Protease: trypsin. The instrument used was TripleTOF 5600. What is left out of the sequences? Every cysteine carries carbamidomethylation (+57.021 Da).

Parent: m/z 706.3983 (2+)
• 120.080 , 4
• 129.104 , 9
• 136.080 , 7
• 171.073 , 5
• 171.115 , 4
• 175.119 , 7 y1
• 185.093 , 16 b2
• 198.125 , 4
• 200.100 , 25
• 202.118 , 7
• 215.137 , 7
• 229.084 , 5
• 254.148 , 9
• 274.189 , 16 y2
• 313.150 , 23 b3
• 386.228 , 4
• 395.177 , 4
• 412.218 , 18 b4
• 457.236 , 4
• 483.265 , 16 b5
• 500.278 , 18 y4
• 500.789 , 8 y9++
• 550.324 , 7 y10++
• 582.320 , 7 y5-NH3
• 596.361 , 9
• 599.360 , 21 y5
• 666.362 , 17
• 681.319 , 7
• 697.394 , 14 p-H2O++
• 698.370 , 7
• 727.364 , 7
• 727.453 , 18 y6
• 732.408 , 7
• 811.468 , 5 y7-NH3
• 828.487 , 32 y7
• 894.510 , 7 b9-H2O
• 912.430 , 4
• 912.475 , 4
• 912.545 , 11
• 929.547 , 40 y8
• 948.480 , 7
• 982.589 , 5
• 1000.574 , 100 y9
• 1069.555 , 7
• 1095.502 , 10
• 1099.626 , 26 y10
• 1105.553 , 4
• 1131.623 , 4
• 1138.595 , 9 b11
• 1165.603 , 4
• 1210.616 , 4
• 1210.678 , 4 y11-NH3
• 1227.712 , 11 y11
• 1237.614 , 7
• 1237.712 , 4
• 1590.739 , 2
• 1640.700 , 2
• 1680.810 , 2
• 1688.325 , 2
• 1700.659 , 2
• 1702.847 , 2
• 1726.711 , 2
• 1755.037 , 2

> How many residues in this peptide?
The peptide is 13 residues long.

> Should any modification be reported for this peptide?
Yes, report acetylation on the N-terminus.

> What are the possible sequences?
(+42.01)-AAQVATTKVPEVR
Probability correct: 99%
Lower-ranked matches: none

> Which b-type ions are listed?
b2, b3, b4, b5 and b11.

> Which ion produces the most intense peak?
The identity of the m/z 1000.574 peak is y9: the last 9 residues (ATTKVPEVR), charge 1+.

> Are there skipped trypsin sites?
1 (after K8).

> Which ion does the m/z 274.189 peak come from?
The peak at m/z 274.189 is the ion y2, which here means the last 2 residues (VR), charge 1+.